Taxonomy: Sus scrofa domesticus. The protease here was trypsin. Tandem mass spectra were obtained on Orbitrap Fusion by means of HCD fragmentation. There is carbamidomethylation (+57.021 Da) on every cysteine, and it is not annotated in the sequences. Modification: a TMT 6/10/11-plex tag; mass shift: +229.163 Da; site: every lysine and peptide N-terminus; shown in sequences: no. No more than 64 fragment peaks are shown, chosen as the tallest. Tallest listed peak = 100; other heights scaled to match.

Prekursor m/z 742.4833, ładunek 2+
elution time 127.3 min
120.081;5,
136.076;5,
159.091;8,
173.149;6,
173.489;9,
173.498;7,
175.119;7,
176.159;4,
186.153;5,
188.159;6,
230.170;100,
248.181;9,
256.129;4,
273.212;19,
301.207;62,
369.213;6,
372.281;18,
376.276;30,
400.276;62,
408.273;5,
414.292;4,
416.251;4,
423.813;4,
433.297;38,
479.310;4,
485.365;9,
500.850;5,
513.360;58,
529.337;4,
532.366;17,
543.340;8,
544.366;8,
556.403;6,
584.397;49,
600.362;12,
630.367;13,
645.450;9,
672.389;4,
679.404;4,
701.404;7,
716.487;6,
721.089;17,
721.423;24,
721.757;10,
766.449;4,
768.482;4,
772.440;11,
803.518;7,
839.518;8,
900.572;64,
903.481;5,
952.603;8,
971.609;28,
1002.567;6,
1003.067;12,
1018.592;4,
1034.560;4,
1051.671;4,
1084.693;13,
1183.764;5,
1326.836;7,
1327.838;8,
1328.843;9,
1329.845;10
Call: AVIAPSALVGK
Estimated probability: 99%
Competing matches: none found
Modified residues: only the fixed ones; Elemental formula: C63[13C]8H124N14[15N]2O17; Theoretical neutral mass: 1482.9539 Da; Explained intensity: 69%; Taxon: Sus scrofa; Observed mass: 1482.952 Da; Stretches of unproven order: none
Peak annotations: y1 +K 376.276 | y2 +G 433.297 | y3 +V 532.366 | y4 +L 645.450 | y5 +A 716.487 | y6 +S 803.518 | y7 +P 900.572 | y8 +A 971.609 | y9 +I 1084.693 | y10 +V 1183.764 | b1 +A 301.207 | b2 +V 400.276 | b3 +I 513.360 | b4 +A 584.397 | b6 +PS 768.482 | b7 +A 839.518 | b8 +L 952.603 | b9 +V 1051.671 | a1 273.212 | a2 372.281 | a3 485.365 | a4 556.403 | internal-APS 256.129 | internal-IAPS 369.213 | cleaved tag 230.170
Apparently also in the isolation window: AITDAAMM[Oxidation]AEELKK [z=3] - b2 414.292 | b4 630.367 | b5 701.404 | b6 772.440 | b7 903.481